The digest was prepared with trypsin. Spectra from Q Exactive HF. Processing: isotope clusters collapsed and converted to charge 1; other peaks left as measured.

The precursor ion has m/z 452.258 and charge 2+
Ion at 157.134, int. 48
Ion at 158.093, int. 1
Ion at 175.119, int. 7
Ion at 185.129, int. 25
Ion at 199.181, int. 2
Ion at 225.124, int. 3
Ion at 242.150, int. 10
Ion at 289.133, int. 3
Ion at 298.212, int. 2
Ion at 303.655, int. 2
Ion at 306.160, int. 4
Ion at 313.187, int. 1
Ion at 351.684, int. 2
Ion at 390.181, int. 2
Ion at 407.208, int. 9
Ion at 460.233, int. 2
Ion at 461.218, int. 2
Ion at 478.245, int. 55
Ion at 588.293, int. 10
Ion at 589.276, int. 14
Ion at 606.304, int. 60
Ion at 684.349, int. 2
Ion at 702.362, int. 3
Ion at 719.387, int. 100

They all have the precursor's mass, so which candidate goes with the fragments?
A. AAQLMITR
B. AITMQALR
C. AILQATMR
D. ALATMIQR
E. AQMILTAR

Best fit: C

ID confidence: 99%
Explained peaks: {"175.119": "y(1)", "306.160": "y(2)", "407.208": "y(3)", "478.245": "y(4)", "606.304": "y(5)", "303.655": "y(5)++", "719.387": "y(6)", "185.129": "b(2)", "298.212": "b(3)", "158.093": "y(1)-NH3", "289.133": "y(2)-NH3", "390.181": "y(3)-NH3", "460.233": "y(4)-H2O", "461.218": "y(4)-NH3", "588.293": "y(5)-H2O", "589.276": "y(5)-NH3", "702.362": "y(6)-NH3", "351.684": "y(6)-NH3++", "157.134": "a(2)", "242.150": "int LQ", "313.187": "int LQA"}